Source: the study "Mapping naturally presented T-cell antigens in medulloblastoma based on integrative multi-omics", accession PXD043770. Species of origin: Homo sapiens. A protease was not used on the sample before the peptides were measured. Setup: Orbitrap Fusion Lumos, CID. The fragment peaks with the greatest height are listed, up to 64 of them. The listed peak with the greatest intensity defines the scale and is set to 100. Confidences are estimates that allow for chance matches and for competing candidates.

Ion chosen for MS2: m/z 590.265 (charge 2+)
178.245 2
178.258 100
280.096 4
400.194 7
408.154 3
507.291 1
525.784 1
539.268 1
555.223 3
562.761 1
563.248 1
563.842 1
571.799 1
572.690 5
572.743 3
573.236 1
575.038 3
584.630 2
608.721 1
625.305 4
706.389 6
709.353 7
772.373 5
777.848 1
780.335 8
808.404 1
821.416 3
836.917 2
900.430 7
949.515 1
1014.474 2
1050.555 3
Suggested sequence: RDQPQFQNM(ox)
ID confidence: 0.99
Modified residues: oxidation on M9 | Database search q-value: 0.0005 | Source protein: UV excision repair protein RAD23 homolog A (RAD23A, P54725) | Taxon: Homo sapiens | Residues whose order the peaks leave open: R1-Q3, P4-Q5
Matched peaks:
178.245 2 unassigned
178.258 100 unassigned
280.096 4 y2
400.194 7 b3
408.154 3 y3
507.291 1 unassigned
525.784 1 unassigned
539.268 1 unassigned
555.223 3 y4
562.761 1 unassigned
563.248 1 unassigned
563.842 1 unassigned
571.799 1 unassigned
572.690 5 unassigned
572.743 3 unassigned
573.236 1 unassigned
575.038 3 unassigned
584.630 2 unassigned
608.721 1 unassigned
625.305 4 b5
706.389 6 unassigned
709.353 7 unassigned
772.373 5 b6
777.848 1 unassigned
780.335 8 y6
808.404 1 unassigned
821.416 3 unassigned
836.917 2 unassigned
900.430 7 b7
949.515 1 unassigned
1014.474 2 b8
1050.555 3 unassigned